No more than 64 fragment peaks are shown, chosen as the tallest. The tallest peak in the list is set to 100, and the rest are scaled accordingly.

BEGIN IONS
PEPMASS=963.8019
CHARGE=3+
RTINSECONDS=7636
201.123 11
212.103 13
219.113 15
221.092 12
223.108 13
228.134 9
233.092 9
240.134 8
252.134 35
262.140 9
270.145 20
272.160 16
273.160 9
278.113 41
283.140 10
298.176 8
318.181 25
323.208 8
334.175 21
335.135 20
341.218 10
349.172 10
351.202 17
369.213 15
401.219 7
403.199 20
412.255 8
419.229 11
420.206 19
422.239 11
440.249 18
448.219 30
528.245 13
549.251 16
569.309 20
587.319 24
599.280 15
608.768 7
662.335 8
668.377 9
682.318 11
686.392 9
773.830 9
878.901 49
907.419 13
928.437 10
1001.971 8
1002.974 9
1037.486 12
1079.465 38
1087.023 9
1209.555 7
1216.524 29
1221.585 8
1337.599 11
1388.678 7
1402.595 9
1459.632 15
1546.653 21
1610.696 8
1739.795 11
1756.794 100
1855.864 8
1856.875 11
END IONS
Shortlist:
* IGYNPATVAFVPISGWHGDNMLEASDK (98%)
Precursor error: +1.2 ppm
Explained intensity: 77%
Backbone bonds with an ion: 18 of 26
Organism: Dicentrarchus labrax
Residues the ladder does not order: I1-Y3, P5-T7, P12-I13, G18-D19, N20-M21, D26-K27
Ions assigned:
- 262.140: y2
- 349.172: y3
- 420.206: y4
- 549.251: y5
- 662.335: y6
- 907.419: y8
- 1079.465: y10
- 1216.524: y11
- 608.768: y11²⁺
- 1402.595: y12
- 1459.632: y13
- 1546.653: y14
- 773.830: y14²⁺
- 1756.794: y16
- 878.901: y16²⁺
- 1855.864: y17
- 928.437: y17²⁺
- 1001.971: y18²⁺
- 1037.486: y19²⁺
- 1087.023: y20²⁺
- 1221.585: y23²⁺
- 334.175: b3
- 448.219: b4
- 528.245: b5-NH3
- 599.280: b6-NH3
- 201.123: internal-TV
- 212.103: internal-NP
- 219.113: internal-AF
- 221.092: internal-GY
- 252.134: internal-PAT-H2O
- 270.145: internal-PAT
- 272.160: internal-ATV
- 278.113: internal-YN
- 283.140: internal-NPA
- 298.176: internal-PIS
- 318.181: internal-VAF
- 335.135: internal-GYN
- 369.213: internal-PATV
- 419.229: internal-TVAF
- 440.249: internal-PATVA
- 587.319: internal-PATVAF
- 1856.875: y17+i

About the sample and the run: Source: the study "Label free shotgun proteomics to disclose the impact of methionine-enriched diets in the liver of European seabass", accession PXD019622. The sample comes from Dicentrarchus labrax. Sample conditions: material: liver; time: 85 days of feeding. Proteolysis: trypsin. MS/MS acquired on Q Exactive.